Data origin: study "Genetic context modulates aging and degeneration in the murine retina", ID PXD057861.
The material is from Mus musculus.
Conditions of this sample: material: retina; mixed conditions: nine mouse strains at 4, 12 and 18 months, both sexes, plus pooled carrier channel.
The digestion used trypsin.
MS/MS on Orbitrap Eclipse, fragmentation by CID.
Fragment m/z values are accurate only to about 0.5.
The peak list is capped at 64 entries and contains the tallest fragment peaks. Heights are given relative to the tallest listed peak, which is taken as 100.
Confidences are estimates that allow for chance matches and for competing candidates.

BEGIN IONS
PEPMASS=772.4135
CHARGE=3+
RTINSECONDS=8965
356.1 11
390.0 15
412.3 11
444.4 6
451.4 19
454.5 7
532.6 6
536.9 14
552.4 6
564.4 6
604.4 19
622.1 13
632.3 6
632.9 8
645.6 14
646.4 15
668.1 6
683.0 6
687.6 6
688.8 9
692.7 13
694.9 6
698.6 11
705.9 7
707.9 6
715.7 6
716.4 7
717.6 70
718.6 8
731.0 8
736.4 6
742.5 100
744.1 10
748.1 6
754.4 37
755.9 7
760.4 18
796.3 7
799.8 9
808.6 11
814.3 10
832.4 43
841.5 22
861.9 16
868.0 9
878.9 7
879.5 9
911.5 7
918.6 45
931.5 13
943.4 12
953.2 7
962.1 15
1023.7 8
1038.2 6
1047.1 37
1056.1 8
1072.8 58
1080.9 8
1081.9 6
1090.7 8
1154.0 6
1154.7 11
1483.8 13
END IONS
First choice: [TMTpro]-IWIPEEPSQVPAALSSTW
Posterior probability: 90%
PTMs: a TMTpro tag on the N-terminus
Elemental formula: C102[13C]7H164N22[15N]2O31
Matched intensity: 55%
Source protein: Brefeldin A-inhibited guanine nucleotide-exchange protein 2 (Arfgef2, A2A5R2)
Measured neutral mass: 2314.219 Da
Order taken from the database: I1-W2, P4-E5, P7-Q9, P11-A13, S16-T17
Matched peaks:
536.9,b6^2
604.4,b2
646.4,y6-18
692.7,b9^2
717.6,b3
718.6,b3 13C
742.5,b10^2
814.3,b4 or y8-18
832.4,y8
861.9,b13^2
918.6,b14^2
931.5,y9
943.4,b5
953.2,b15-18^2
962.1,b15^2
1047.1,b17-18^2
1056.1,b17^2
1072.8,b6
1483.8,b10